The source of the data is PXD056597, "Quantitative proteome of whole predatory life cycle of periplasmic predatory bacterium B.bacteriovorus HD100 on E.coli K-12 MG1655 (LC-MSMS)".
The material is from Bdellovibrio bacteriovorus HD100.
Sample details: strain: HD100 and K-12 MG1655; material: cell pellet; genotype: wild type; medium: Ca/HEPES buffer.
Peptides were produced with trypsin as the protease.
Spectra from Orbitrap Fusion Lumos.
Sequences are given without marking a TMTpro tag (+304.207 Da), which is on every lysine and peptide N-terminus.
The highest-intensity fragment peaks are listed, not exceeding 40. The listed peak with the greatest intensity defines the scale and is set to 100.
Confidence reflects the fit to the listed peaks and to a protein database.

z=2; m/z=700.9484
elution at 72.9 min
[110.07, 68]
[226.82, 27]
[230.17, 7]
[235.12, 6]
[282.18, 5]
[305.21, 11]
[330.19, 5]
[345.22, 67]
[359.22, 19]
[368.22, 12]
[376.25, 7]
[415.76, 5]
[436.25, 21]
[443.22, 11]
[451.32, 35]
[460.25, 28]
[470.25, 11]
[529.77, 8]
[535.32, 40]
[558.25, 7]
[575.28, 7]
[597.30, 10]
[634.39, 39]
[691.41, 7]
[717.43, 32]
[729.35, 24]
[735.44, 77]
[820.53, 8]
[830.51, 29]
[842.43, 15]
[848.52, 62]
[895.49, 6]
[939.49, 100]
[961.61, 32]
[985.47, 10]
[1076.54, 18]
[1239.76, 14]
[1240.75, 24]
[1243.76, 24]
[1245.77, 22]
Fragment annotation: 376.25 = b1 +A; 305.21 = whole tag
Peptide call: AVLVGIQLQR, weak, 60%